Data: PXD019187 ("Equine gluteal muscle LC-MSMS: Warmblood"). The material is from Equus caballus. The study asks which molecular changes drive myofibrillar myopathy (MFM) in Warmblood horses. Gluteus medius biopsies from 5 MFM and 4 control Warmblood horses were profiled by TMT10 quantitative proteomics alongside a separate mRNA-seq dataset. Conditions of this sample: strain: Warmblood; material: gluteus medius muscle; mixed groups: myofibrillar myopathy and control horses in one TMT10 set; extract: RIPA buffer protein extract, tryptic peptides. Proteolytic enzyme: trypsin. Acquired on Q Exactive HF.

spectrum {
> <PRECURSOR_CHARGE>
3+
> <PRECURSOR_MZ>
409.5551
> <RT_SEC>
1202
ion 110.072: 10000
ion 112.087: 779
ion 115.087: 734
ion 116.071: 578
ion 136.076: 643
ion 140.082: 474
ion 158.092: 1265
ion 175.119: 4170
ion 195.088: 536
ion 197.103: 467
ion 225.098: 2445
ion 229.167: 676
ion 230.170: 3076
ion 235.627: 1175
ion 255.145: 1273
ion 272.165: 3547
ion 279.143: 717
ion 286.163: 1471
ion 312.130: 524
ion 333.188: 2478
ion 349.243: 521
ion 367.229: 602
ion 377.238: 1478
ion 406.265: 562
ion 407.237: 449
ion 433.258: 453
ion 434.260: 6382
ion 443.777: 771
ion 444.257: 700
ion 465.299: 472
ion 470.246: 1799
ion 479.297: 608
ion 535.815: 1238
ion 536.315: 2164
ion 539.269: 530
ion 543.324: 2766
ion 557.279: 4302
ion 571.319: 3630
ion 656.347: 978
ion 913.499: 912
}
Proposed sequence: (+229.16)-FGHVSHSAR
Estimated confidence: firm
PTMs: a TMT 6/10/11-plex tag on the N-terminus
Calculated monoisotopic mass: 1225.6519 Da
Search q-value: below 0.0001
Protein: Obscurin (OBSCN, A0A9L0SKN7)
Taxon: Equus caballus
Precursor neutral mass: 1225.643 Da
Stretches of unproven order: S7-A8
Annotation: 175.119 [y1], 333.188 [y3], 470.246 [y4], 235.627 [y4++], 557.279 [y5], 279.143 [y5++], 656.347 [y6], 377.238 [b1], 434.260 [b2], 571.319 [b3], 286.163 [b3++], 158.092 [y1-NH3], 539.269 [y5-H2O], 349.243 [a1], 406.265 [a2], 543.324 [a3], 195.088 [int(GH)], 197.103 [int(SH-CO)], 225.098 [int(SH)], 312.130 [int(SHS)], 110.072 [Imm-H], 112.087 [Imm-R-NH3], 230.170 [tag ion]